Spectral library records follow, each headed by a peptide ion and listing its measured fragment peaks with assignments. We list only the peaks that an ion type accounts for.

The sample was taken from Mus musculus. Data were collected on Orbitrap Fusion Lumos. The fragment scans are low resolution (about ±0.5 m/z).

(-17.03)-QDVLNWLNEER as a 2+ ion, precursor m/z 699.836
<peaks>
158.13 : 18 [y1-NH3+]
159.07 : 38 [imm W]
175.11 : 96 [y1+]
199.19 : 21 [a2+]
227.20 : 38 [b2+]
286.16 : 26 [y2-H2O+]
298.15 : 41 [a3+]
304.18 : 56 [y2+]
326.29 : 35 [b3+]
411.22 : 25 [a4+]
416.20 : 18 [y3-NH3+]
433.33 : 26 [y3+]
439.19 : 27 [b4+]
547.25 : 100 [y4+]
548.27 : 21 [y4+ isotope]
660.36 : 86 [y5+]
661.28 : 47 [y5+ isotope]
846.30 : 84 [y6+]
847.40 : 47 [y6+ isotope]
960.38 : 51 [y7+]
961.34 : 34 [y7+ isotope]
</peaks>
Certainty: almost certain, 99%

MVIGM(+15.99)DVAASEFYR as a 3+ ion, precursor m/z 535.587
<peaks>
136.09 : 100 [imm Y]
175.12 : 41 [y1+]
203.08 : 70 [a2+]
231.12 : 32 [b2+]
338.09 : 13 [y2+]
344.08 : 10 [b3+]
401.23 : 14 [b4+]
468.18 : 12 [y3-NH3+]
485.20 : 42 [y3+]
614.32 : 17 [y4+]
663.23 : 25 [b6+]
701.26 : 53 [y5+]
702.23 : 22 [y5+ isotope]
772.29 : 51 [y6+]
773.26 : 30 [y6+ isotope]
843.35 : 57 [y7+]
844.30 : 30 [y7+ isotope]
</peaks>
Certainty: highly likely, 95%
Close rivals: M(+15.99)VIGMDVAASEFYR - less likely, 5%

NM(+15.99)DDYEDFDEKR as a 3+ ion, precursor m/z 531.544
<peaks>
136.10 : 83 [imm Y]
157.10 : 28 [y1-H2O+]
175.16 : 100 [y1+]
262.15 : 24 [b2+]
274.15 : 25 [y4++]
303.27 : 49 [y2+]
347.84 : 51 [y5++]
432.30 : 43 [y3+]
441.26 : 20 [b7-H2O++]
492.15 : 23 [b4+]
547.31 : 62 [y4+]
608.98 : 20 [y9++]
694.43 : 35 [y5+]
809.40 : 40 [y6+]
810.31 : 21 [y6+ isotope]
938.37 : 25 [y7+]
</peaks>
Certainty: almost certain, 99%